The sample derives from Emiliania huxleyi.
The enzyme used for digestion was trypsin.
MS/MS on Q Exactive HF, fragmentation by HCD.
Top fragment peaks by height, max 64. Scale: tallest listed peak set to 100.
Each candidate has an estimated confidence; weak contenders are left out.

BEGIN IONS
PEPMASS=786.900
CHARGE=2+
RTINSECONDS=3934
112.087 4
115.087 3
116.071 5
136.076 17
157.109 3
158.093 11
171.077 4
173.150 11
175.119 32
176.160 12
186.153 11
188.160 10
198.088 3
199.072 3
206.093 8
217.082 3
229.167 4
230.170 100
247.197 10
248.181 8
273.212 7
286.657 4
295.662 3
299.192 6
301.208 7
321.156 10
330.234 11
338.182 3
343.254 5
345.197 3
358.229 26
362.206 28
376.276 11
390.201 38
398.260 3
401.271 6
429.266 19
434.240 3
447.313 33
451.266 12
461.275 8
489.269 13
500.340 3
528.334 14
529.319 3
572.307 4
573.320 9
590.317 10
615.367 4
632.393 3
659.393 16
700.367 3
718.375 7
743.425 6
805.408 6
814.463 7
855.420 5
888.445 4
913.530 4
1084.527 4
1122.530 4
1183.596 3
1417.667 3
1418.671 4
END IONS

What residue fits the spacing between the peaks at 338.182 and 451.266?
Between the peaks lies a gap of 113.084, matching leucine or isoleucine (L/I), for which the residue mass is 113.084.

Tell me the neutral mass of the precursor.
1571.785 Da; that is (m/z − 1.00728) times 2.

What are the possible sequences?
[TMT6plex]-C[Carbamidomethyl]VTQSTSELYR
Estimated confidence: confident, 99%

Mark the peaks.
230.170	tag ion
390.201	b(1)
175.119	y(1)
362.206	a(1)
136.076	imm Y
489.269	b(2)
451.266	y(3)
158.093	y(1)-NH3
321.156	y(2)-NH3
590.317	b(3)
461.275	a(2)
718.375	b(4)
805.408	b(5)
855.420	y(7)
1122.530	b(8)
1084.527	y(9)
888.445	b(6)-H2O
572.307	b(3)-H2O
112.087	imm R-NH3
1183.596	y(10)
434.240	y(3)-NH3
157.109	y(1)-H2O
338.182	y(2)
700.367	b(4)-H2O

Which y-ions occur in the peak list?
y1, y2, y3, y7, y9 and y10.

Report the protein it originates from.
V-type proton ATPase subunit (EHUX00137_LOCUS5099, A0A7S3W2B1), residues 166 to 176 (other genes whose proteins hold it: 2).

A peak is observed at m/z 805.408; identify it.
At m/z 805.408: b(5), corresponding to the first 5 residues (CVTQS), charge 1+.

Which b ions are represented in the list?
b1, b2, b3, b4, b5 and b8.